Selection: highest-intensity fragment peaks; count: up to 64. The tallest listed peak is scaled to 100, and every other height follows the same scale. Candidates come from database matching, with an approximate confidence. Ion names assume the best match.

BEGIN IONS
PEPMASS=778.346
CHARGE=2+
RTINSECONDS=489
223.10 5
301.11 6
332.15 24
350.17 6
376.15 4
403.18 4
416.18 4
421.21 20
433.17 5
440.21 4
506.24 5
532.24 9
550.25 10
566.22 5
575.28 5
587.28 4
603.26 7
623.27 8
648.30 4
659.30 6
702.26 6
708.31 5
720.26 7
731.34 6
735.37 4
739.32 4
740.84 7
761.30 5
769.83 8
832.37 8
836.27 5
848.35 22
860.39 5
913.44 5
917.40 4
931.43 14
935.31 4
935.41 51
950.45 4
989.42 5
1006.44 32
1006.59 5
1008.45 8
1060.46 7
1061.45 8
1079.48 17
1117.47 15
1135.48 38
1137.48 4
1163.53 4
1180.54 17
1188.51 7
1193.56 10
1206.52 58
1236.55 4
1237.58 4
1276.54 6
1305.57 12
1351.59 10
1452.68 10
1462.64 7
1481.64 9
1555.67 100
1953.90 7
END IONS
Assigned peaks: y4-H2O = 301.11, b3-H2O = 332.15, b3 = 350.17, y5 = 376.15, y9-NH3 2+ = 416.18, b4 = 421.21, b5-H2O = 532.24, b5 = 550.25, y8-H2O = 702.26, b7 = 708.31, b15 2+ = 740.84, p-NH3 2+ = 769.83, y10-H2O = 917.40, y10 = 935.41, b9 = 950.45, y11-NH3 = 989.42, y11 = 1006.44, b10 = 1079.48, y12-H2O = 1117.47, y12 = 1135.48, b11-NH3 = 1163.53, b11 = 1180.54, y13-H2O = 1188.51, y13 = 1206.52, b12 = 1237.58, y14 = 1305.57, b14 = 1351.59, b15-H2O = 1462.64
Top hit: YSVAEASKNETGGGEG
Confidence: 99%
Matched intensity: 55%; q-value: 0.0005; Observed mass: 1554.677 Da; Order not fixed by the main ion series: Y1-S2, K8-N9

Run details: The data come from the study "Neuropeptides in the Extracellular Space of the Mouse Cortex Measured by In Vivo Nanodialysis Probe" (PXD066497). Derived from Mus musculus. Was there a digestion step? No, the peptides were measured without protease treatment. MS/MS acquired on timsTOF Pro.